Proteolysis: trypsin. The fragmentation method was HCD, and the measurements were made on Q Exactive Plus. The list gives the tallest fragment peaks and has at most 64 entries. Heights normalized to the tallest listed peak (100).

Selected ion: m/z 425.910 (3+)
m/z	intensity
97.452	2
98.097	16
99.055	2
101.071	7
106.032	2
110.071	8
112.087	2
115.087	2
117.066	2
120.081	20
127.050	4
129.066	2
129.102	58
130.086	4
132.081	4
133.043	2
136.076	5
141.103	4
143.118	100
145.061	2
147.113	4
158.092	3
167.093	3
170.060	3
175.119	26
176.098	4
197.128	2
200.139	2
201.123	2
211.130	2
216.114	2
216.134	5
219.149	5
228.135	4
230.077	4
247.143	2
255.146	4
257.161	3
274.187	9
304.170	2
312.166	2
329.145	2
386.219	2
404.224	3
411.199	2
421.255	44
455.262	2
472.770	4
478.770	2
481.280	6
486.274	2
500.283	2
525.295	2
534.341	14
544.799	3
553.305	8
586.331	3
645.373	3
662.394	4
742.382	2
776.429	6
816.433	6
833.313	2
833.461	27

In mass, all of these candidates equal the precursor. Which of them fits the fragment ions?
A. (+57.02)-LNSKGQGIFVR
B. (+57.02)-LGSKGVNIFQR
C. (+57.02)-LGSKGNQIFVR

Final answer: C, (+57.02)-LGSKGNQIFVR.

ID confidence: high
Fragment ions:
175.119	y_1
274.187	y_2
421.255	y_3
211.130	y_3(2+)
534.341	y_4
662.394	y_5
776.429	y_6
833.461	y_7
481.280	y_8(2+)
553.305	y_10(2+)
228.135	b_2
500.283	b_5
742.382	b_7
158.092	y_1-NH3
257.161	y_2-NH3
404.224	y_3-NH3
645.373	y_5-NH3
816.433	y_7-NH3
472.770	y_8-NH3(2+)
544.799	y_10-NH3(2+)
143.118	a_1
200.139	a_2
117.066	internal GS-CO
127.050	internal GS-H2O
145.061	internal GS
216.134	internal SK
219.149	internal FV-CO
247.143	internal FV
101.071	imm. Q
112.087	imm. R-NH3
120.081	imm. F